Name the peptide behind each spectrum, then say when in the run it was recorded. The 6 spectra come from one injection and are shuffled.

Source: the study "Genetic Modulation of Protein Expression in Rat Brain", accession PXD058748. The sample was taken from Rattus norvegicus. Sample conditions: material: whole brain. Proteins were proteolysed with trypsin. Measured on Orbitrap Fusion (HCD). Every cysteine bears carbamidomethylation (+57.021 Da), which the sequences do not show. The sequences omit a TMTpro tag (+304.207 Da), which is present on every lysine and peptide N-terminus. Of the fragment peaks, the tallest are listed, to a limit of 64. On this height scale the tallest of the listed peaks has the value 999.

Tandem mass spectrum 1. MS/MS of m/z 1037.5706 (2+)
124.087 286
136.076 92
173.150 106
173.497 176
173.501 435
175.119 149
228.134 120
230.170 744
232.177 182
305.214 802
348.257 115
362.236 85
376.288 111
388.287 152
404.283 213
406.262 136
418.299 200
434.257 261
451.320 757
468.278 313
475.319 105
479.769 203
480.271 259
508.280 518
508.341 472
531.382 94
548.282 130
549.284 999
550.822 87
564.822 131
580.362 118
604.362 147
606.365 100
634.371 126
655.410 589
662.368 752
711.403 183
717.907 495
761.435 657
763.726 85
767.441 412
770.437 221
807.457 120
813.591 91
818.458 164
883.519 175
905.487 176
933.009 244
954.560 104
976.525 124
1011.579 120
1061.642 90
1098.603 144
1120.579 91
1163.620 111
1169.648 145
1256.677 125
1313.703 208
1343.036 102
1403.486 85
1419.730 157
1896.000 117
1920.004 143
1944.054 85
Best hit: EDLVGSASGALDFGK, 0.99
Explained peaks: y1 = 451.320, y2 = 508.341, y3 = 655.410, y4 = 770.437, y5 = 883.519, y6 = 954.560, y7 = 1011.579, y8 = 1098.603, y9 = 1169.648, y10 = 1256.677, y11 = 1313.703, b1 = 434.257, b2 = 549.284, b3 = 662.368, b4 = 761.435, b5 = 818.458, b6 = 905.487, b7 = 976.525, b9 = 1120.579, b12 = 1419.730, a1 = 406.262, a3 = 634.371, tag ion = 305.214
tR = 83.5 min

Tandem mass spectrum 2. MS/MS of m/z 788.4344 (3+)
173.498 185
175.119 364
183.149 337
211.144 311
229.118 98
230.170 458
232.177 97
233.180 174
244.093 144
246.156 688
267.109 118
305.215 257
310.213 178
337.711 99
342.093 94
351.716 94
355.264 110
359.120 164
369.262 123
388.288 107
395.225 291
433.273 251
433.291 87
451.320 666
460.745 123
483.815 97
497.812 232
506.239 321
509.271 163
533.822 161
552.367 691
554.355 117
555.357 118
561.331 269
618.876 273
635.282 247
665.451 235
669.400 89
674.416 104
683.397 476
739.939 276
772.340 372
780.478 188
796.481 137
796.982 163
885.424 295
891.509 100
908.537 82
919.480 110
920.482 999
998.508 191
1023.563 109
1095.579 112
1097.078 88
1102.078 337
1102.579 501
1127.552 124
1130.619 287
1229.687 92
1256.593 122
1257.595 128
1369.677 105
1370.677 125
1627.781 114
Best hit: KQELEEILHEMEAR, 0.99
Explained peaks: y1 = 175.119, y2 = 246.156, y4 = 506.239, y5 = 635.282, y6 = 772.340, y7 = 885.424, y8 = 998.508, y9 = 1127.552, y10 = 1256.593, y11 = 1369.677, b1²⁺ = 369.262, b2²⁺ = 433.291, b3²⁺ = 497.812, b4²⁺ = 554.355, b5²⁺ = 618.876, b6²⁺ = 683.397, b7²⁺ = 739.939, b8²⁺ = 796.481, tag ion = 305.215, b8²⁺+i = 796.982, y10+i = 1257.595, y11+i = 1370.677
Apparently also in the isolation window: QQLDMPLVLDQDLTK [z=3] - y1 = 451.320, y2 = 552.367, b2 = 561.331, y3 = 665.451, b3 = 674.416, y4 = 780.478, y5 = 908.537, b5 = 920.482, y6 = 1023.563, b7 = 1130.619, b8 = 1229.687
tR = 93.2 min

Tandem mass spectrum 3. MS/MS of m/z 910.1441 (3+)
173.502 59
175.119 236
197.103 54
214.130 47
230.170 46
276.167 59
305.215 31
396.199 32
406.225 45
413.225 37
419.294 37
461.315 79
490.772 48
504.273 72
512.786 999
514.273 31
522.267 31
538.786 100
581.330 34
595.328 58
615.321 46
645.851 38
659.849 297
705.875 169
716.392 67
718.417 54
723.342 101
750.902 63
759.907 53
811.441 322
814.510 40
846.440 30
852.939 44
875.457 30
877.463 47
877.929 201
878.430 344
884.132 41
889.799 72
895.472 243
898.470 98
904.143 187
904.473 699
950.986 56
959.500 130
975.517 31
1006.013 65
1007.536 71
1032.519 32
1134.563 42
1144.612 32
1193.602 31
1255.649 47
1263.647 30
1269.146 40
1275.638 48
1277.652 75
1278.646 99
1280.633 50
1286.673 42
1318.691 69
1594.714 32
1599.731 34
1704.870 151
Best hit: RQEGAETLELSADGRPVTTHTR, 0.99
Explained peaks: y1 = 175.119, y2 = 276.167, y3 = 413.225, y4 = 514.273, y5 = 615.321, y7 = 811.441, y7²⁺ = 406.225, y9²⁺ = 512.786, y13²⁺ = 705.875, y16²⁺ = 877.463, y19²⁺ = 1006.013, y21²⁺ = 1134.563, b1 = 461.315, b3 = 718.417, b6 = 975.517, b7²⁺ = 538.786, b8²⁺ = 595.328, b9 = 1318.691, b9²⁺ = 659.849, b10²⁺ = 716.392, b11²⁺ = 759.907, b13 = 1704.870, b13²⁺ = 852.939, b15²⁺ = 959.500, b21²⁺ = 1277.652, y3-NH3 = 396.199, y9-NH3 = 1007.536, y9-NH3²⁺ = 504.273, y11-NH3 = 1193.602, y12-NH3 = 1280.633, b11-H2O²⁺ = 750.902, b15-NH3²⁺ = 950.986, b21-NH3²⁺ = 1269.146, p-H2O³⁺ = 904.143, p-NH3³⁺ = 904.473, int(GR) = 214.130, tag ion = 305.215
tR = 26.0 min

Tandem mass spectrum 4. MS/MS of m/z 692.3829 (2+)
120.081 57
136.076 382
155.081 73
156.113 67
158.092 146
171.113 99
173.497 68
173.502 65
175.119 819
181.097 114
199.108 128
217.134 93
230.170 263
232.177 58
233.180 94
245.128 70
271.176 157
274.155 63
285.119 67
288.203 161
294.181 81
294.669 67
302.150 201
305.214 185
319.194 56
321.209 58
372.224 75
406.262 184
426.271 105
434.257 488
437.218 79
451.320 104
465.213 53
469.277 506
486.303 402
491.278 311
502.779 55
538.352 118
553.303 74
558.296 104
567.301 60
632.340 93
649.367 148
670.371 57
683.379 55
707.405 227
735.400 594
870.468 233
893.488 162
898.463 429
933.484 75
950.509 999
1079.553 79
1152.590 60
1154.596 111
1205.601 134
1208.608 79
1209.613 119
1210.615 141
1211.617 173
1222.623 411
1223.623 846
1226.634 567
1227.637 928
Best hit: EGPFYPTLR, 0.99
Explained peaks: y1 = 175.119, y2 = 288.203, y4 = 486.303, y5 = 649.367, y7 = 893.488, y8 = 950.509, b1 = 434.257, b2 = 491.278, b4 = 735.400, b5 = 898.463, y1-NH3 = 158.092, y2-NH3 = 271.176, y3-NH3 = 372.224, y4-NH3 = 469.277, y5-NH3 = 632.340, y8-NH3 = 933.484, a1 = 406.262, a4 = 707.405, a5 = 870.468, p-H2O²⁺ = 683.379, int(GP) = 155.081, int(PT-CO) = 171.113, int(PT-H2O) = 181.097, int(PT) = 199.108, int(PF-CO) = 217.134, int(PF) = 245.128, int(GPF) = 302.150, int(GPFY) = 465.213, Imm-F = 120.081, Imm-Y = 136.076, tag ion = 305.214
tR = 55.9 min

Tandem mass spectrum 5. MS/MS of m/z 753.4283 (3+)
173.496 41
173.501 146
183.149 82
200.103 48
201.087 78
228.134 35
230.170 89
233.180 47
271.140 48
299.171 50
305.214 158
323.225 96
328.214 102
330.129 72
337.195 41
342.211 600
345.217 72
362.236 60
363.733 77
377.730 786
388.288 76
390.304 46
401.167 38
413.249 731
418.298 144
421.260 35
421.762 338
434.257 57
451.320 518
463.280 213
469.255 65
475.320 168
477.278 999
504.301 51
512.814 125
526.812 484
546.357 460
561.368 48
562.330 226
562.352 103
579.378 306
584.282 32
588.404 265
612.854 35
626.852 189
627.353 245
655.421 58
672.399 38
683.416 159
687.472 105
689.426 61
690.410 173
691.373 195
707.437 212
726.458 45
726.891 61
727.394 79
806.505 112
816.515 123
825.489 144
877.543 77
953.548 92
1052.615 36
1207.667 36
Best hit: LQHAAQVAEEAVQQK, 0.99
Explained peaks: y1 = 451.320, y2 = 579.378, y3 = 707.437, y4 = 806.505, y5 = 877.543, b1 = 418.298, b2 = 546.357, b3 = 683.416, b3²⁺ = 342.211, b4²⁺ = 377.730, b5 = 825.489, b5²⁺ = 413.249, b6 = 953.548, b6²⁺ = 477.278, b7 = 1052.615, b7²⁺ = 526.812, b8²⁺ = 562.330, b9²⁺ = 626.852, b10²⁺ = 691.373, b11²⁺ = 726.891, y2-H2O = 561.368, y2-NH3 = 562.352, y3-H2O = 689.426, y3-NH3 = 690.410, a1 = 390.304, a3 = 655.421, int(AQ) = 200.103, int(AE) = 201.087, int(QV) = 228.134, int(AAQ) = 271.140, int(AQV) = 299.171, int(AEE) = 330.129, int(AEEA) = 401.167, tag ion = 305.214, b9²⁺+i = 627.353, b11²⁺+i = 727.394
tR = 72.8 min

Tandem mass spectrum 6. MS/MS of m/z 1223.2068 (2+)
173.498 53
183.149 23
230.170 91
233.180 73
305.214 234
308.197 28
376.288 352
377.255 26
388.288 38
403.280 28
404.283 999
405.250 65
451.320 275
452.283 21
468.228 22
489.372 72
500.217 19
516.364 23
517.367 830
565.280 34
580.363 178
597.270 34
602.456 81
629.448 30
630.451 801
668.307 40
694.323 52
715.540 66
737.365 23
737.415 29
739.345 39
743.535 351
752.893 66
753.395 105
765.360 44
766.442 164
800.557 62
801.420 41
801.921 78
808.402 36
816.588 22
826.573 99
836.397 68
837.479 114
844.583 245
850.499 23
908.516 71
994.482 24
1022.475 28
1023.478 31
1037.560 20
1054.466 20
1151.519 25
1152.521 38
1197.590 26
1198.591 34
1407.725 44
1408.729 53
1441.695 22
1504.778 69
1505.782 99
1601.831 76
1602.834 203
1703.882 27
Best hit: VILITPPPLCEAAWEK, 0.99
Explained peaks: y1 = 451.320, y2 = 580.363, y3 = 766.442, y4 = 837.479, y5 = 908.516, y6 = 1037.560, y7 = 1197.590, y9 = 1407.725, y10 = 1504.778, y10²⁺ = 752.893, y11 = 1601.831, y11²⁺ = 801.420, b1 = 404.283, b2 = 517.367, b3 = 630.451, b4 = 743.535, b5 = 844.583, b5-H2O = 826.573, a1 = 376.288, a2 = 489.372, a3 = 602.456, a4 = 715.540, a5 = 816.588, int(PPL) = 308.197, int(PPPL) = 405.250, int(PPLC) = 468.228, int(PLCE) = 500.217, int(PPPLC) = 565.280, int(PPLCE) = 597.270, int(PPLCEA) = 668.307, int(PPPLCE) = 694.323, tag ion = 305.214, y10²⁺+i = 753.395, y11²⁺+i = 801.921, y7+i = 1198.591, y9+i = 1408.729, y10+i = 1505.782
tR = 96.4 min